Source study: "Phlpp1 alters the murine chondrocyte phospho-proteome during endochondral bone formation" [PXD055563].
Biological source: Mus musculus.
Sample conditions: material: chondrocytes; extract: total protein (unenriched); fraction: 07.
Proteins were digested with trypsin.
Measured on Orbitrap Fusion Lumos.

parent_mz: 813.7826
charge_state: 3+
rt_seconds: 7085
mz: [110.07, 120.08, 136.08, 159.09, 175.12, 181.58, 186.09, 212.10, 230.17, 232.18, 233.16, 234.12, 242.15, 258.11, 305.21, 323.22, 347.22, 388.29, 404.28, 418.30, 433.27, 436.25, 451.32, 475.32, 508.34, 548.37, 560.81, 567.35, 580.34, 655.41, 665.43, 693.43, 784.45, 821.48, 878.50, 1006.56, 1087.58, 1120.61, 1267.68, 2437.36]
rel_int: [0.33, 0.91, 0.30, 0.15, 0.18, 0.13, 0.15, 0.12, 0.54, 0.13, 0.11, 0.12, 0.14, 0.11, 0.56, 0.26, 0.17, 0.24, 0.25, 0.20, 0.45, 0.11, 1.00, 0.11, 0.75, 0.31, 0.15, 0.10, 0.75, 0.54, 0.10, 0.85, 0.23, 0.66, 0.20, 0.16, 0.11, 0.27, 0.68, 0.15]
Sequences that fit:
- [+304.2071]-QFLQGQNFFLQEFGK[+304.2071]	99%
Chemical formula: C103[13C]14H173N23[15N]4O29
Monoisotopic mass: 2438.3244 Da
Cleavages seen: 12 of 14
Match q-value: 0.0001
Source protein: Alpha-mannosidase 2C1 (Man2c1, Q91W89)
Residues: 348-362
Taxon: Mus musculus
Stretches of unproven order: F9-Q11
Fragment assignments: 120.08 (imm(F)), 186.09 (int(QG)), 242.15 (int(LQ)), 258.11 (int(QE)), 305.21 (tag ion), 433.27 (b1), 451.32 (y1), 508.34 (y2), 580.34 (b2), 655.41 (y3), 665.43 (a3), 693.43 (b3), 784.45 (y4), 821.48 (b4), 878.50 (b5), 1006.56 (b6), 1120.61 (b7), 1267.68 (b8)